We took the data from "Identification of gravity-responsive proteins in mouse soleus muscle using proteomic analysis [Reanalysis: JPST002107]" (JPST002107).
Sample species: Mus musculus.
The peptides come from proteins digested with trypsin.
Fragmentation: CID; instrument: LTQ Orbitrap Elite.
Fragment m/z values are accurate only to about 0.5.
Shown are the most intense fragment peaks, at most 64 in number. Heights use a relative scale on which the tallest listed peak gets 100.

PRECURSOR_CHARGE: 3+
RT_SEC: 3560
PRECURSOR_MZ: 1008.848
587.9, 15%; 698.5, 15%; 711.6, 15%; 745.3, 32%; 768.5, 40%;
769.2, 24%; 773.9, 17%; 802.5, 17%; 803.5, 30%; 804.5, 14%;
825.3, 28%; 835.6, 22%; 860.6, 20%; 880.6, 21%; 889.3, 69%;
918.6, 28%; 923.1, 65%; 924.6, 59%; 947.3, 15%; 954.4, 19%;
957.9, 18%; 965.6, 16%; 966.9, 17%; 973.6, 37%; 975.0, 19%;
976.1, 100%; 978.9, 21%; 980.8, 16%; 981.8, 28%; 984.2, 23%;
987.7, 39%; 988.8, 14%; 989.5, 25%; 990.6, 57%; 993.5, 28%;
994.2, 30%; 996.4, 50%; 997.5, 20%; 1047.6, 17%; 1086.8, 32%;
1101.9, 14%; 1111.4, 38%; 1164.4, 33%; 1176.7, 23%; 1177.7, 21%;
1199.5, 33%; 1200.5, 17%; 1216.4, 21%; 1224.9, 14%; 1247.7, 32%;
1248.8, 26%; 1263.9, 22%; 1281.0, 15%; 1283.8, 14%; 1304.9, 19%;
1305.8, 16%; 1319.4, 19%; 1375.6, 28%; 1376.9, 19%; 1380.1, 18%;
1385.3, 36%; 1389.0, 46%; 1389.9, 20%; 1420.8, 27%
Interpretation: K(cm)ALQEAHQQTLDDLQAEEDKVNTLTK [0.65]; alternatively none of these [0.35]
Observed mass: 3023.522 Da
Marked peaks: 923.1 = y24+++; 1389.0 = b24++; 1111.4 = b19++; 1199.5 = y21++; 745.3 = y13++; 1247.7 = y11+; 803.5 = y7+; 825.3 = b14++; 918.6 = y8+; 1375.6 = y12+; 1248.8 = y11+ isotope; 989.5 = b17++; 769.2 = b13++; 1176.7 = y10+; 1263.9 = y22++; 880.6 = b15-H2O++; 1177.7 = y10+ isotope; 1047.6 = y9+; 802.5 = y14++; 711.6 = b12++; 804.5 = y7+ isotope